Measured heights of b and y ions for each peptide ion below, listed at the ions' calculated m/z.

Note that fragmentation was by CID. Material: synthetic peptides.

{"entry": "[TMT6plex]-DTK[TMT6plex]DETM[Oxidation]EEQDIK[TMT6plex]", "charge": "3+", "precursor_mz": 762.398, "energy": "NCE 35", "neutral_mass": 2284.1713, "masses": [345.197, 376.276, 459.768, 489.360, 524.290, 574.814, 604.387, 712.853, 732.445, 741.845, 777.374, 841.403, 861.488, 898.917, 955.459, 970.998, 990.531, 1367.656], "heights": [10, 30, 120, 90, 20, 20, 20, 30, 30, 999, 30, 20, 20, 110, 20, 20, 10, 10], "assignment": ["b1", "y1", "b4++", "y2", "b5++", "b6++", "y3", "b8++", "y4", "y10++", "b9++", "b10++", "y5", "b11++", "b12++", "y12++", "y6", "y9"]}

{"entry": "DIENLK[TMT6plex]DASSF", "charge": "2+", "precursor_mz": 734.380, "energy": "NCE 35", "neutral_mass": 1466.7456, "masses": [229.118, 253.118, 340.150, 358.161, 411.187, 442.240, 472.204, 498.782, 526.214, 529.290, 555.803, 564.809, 585.288, 608.325, 620.325, 651.841, 676.867, 883.472, 942.546, 996.556, 1057.573, 1110.599, 1128.610, 1215.642, 1239.642], "heights": [20, 90, 100, 40, 30, 30, 40, 100, 80, 80, 180, 400, 200, 789, 310, 999, 40, 220, 200, 40, 60, 80, 340, 230, 30], "assignment": ["b2", "y2", "y3", "b3", "y4", "y6++", "b4", "y7++", "y5", "b7++", "y8++", "b8++", "b5", "b9++", "y9++", "b10++", "y10++", "y6", "b6", "y7", "b7", "y8", "b8", "b9", "y9"]}

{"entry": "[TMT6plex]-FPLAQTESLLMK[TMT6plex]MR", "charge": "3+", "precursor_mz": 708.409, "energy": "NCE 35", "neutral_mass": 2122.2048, "masses": [306.159, 377.239, 454.275, 474.291, 554.333, 587.375, 618.854, 658.413, 663.417, 669.378, 733.407, 768.926, 786.471, 794.458, 825.468, 873.994, 887.519, 907.542, 909.534, 975.054, 1016.561, 1020.626, 1103.593, 1107.658, 1236.701, 1337.748], "heights": [10, 180, 10, 10, 110, 90, 20, 90, 40, 40, 30, 80, 70, 70, 50, 999, 20, 60, 80, 60, 50, 20, 20, 40, 20, 20], "assignment": ["y2", "b1", "y5++", "b2", "y7++", "b3", "y8++", "b4", "y3", "y9++", "y10++", "y11++", "b5", "y4", "y12++", "y13++", "b6", "y5", "b12++", "b13++", "b7", "y6", "b8", "y7", "y8", "y9"]}

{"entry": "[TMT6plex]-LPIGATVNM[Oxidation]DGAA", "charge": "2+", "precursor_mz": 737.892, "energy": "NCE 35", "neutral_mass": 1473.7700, "masses": [333.140, 343.254, 440.307, 480.176, 553.391, 594.219, 610.413, 681.450, 693.287, 782.497, 794.335, 865.372, 881.566, 922.393, 995.609, 1132.530, 1142.644, 1257.671], "heights": [20, 579, 10, 50, 749, 569, 60, 569, 999, 150, 240, 30, 959, 450, 110, 500, 80, 20], "assignment": ["y4", "b1", "b2", "y5", "b3", "y6", "b4", "b5", "y7", "b6", "y8", "y9", "b7", "y10", "b8", "y12", "b9", "b10"]}

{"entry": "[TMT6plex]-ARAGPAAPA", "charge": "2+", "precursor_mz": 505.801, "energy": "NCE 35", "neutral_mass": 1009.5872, "masses": [187.108, 258.145, 293.187, 301.207, 341.714, 355.701, 377.232, 412.751, 426.235, 457.308, 461.277, 483.256, 528.346, 585.367, 682.420, 710.394, 753.457, 824.494], "heights": [480, 60, 20, 30, 50, 10, 270, 719, 60, 70, 410, 110, 20, 50, 20, 40, 210, 999], "assignment": ["y2", "y3", "b4++", "b1", "b5++", "y8++", "b6++", "b7++", "y5", "b2", "b8++", "y6", "b3", "b4", "b5", "y8", "b6", "b7"]}